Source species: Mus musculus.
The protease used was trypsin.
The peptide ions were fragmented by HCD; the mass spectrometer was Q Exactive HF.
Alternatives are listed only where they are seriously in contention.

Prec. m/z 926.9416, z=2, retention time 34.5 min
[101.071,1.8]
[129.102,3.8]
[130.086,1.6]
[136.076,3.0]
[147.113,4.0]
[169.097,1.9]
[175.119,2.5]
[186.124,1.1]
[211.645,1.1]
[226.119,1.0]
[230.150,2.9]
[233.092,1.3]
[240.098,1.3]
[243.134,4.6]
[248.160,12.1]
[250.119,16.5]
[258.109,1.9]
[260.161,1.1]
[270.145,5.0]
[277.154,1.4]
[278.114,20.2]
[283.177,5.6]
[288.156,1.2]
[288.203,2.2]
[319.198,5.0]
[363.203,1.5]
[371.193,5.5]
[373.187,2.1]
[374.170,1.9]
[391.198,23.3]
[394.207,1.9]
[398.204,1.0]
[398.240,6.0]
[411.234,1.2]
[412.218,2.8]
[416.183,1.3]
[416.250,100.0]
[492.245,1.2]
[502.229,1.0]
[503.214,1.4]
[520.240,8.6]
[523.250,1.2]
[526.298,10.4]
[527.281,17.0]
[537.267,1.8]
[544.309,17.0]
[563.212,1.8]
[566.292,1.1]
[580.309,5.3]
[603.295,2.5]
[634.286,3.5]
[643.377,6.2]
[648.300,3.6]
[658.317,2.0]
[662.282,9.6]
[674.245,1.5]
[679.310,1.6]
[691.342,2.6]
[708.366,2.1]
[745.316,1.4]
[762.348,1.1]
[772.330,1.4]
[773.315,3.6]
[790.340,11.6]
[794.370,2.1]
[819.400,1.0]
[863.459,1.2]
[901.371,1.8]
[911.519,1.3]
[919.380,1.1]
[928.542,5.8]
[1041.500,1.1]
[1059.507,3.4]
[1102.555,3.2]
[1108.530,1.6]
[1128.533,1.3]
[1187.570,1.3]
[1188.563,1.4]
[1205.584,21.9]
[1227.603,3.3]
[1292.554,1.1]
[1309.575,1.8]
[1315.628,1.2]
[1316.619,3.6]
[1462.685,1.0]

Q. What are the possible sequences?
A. NYLEQPGKEC[Trioxidation]VQPATK
Estimated probability: 90%

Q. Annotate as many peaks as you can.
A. 147.113 y(1) +K | 248.160 y(2) +T | 319.198 y(3) +A | 416.250 y(4) +P | 544.309 y(5) +Q | 643.377 y(6) +V | 794.370 y(7) +C[Trioxidation] | 1108.530 y(10) +GKE | 1205.584 y(11) +P | 603.295 y(11)^2 | 1462.685 y(13) +EQ | 278.114 b(2) +NY | 391.198 b(3) +L | 520.240 b(4) +E | 648.300 b(5) +Q | 1059.507 b(9) | 1309.575 b(11) +C[Trioxidation]V | 129.102 y(1)-18 | 130.086 y(1)-17 | 230.150 y(2)-18 | 398.240 y(4)-18 | 526.298 y(5)-18 | 527.281 y(5)-17 | 1187.570 y(11)-18 | 1188.563 y(11)-17 | 1315.628 y(12)-18 | 1316.619 y(12)-17 | 658.317 y(12)-18^2 | 373.187 b(3)-18 | 374.170 b(3)-17 | 502.229 b(4)-18 | 503.214 b(4)-17 | 1041.500 b(9)-18 | 1292.554 b(11)-17 | 250.119 a(2) | 363.203 a(3) | 492.245 a(4) | 169.097 internal PA | 186.124 internal GK | 226.119 internal QP | 240.098 internal EQ-18 | 243.134 internal LE | 258.109 internal EQ | 270.145 internal PAT | 277.154 internal YL | 283.177 internal PGK | 371.193 internal LEQ | 398.204 internal QPAT | 411.234 internal QPGK | 412.218 internal PGKE | 563.212 internal PGKEC[Trioxidation] | 662.282 internal PGKEC[Trioxidation]V | 101.071 immonium Q | 136.076 immonium Y

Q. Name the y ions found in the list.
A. y1, y2, y3, y4, y5, y6, y7, y10, y11 and y13.